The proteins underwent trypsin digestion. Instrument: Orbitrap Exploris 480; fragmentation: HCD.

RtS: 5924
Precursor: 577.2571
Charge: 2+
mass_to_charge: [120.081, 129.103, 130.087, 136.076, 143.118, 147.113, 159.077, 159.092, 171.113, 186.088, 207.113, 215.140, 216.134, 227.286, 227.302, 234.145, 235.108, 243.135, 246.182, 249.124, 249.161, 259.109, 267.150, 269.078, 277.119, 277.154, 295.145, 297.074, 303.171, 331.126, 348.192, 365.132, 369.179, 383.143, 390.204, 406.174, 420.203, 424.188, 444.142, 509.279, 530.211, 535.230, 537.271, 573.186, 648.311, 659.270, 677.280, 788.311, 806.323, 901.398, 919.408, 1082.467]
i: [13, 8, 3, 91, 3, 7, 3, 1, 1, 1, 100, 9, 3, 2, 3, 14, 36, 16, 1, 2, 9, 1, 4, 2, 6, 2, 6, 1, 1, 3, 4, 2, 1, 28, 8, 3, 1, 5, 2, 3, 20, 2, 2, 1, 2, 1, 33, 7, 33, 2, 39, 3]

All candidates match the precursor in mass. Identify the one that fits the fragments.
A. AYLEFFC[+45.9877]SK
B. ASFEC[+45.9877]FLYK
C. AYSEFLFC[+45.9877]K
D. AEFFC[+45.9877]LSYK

A, i.e. AYLEFFC[+45.9877]SK.

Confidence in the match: very strong, 99%
Peak annotations: imm(F) 120.08, y1-H2O 129.10, y1-NH3 130.09, imm(Y) 136.08, y1 147.11, a2 207.11, internal LE-CO 215.14, y2-H2O 216.13, y2 234.15, b2 235.11, internal LE 243.14, internal EF-CO 249.12, internal YL-CO 249.16, internal EF-H2O 259.11, internal FF-CO 267.15, internal FC[+45.9877]-CO 269.08, internal EF 277.12, internal YL 277.15, internal FF 295.15, internal FC[+45.9877] 297.07, b3 348.19, y3-H2O 365.13, y3 383.14, internal LEF 390.20, internal EFF-H2O 406.17, internal EFF 424.19, internal FFC[+45.9877] 444.14, y4 530.21, internal LEFF 537.27, internal EFFC[+45.9877] 573.19, y5-H2O 659.27, y5 677.28, y6-H2O 788.31, y6 806.32, y7-H2O 901.40, y7 919.41, y8 1082.47